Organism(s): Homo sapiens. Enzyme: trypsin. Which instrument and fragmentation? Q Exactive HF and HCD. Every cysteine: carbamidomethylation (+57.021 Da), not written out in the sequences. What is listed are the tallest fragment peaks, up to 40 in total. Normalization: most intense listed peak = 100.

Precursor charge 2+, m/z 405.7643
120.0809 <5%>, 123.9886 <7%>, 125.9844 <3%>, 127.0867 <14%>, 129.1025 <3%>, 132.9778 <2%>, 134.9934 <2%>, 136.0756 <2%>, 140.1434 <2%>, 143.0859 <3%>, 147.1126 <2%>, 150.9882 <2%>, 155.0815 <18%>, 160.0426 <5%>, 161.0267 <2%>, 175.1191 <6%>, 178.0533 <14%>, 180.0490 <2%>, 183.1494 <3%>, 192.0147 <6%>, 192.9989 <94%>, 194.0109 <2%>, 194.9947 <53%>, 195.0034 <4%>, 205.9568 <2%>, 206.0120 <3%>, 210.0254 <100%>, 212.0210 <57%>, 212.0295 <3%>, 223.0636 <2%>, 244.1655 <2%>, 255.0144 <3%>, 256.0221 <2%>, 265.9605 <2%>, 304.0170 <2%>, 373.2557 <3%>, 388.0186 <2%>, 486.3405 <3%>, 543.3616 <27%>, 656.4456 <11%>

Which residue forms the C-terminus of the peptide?
The residue is arginine (R).

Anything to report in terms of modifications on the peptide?
None to report.

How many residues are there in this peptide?
A total of 8 residues.

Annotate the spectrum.
175.12 [y1]; 373.26 [y3]; 486.34 [y4]; 543.36 [y5]; 656.45 [y6]; 155.08 [b2]; 127.09 [a2]

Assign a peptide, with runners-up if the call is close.
GPIGLVVR (confident)

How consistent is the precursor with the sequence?
The m/z should be 405.7634 in theory, so the error is +2.1 ppm.

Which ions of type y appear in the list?
y1, y3, y4, y5 and y6.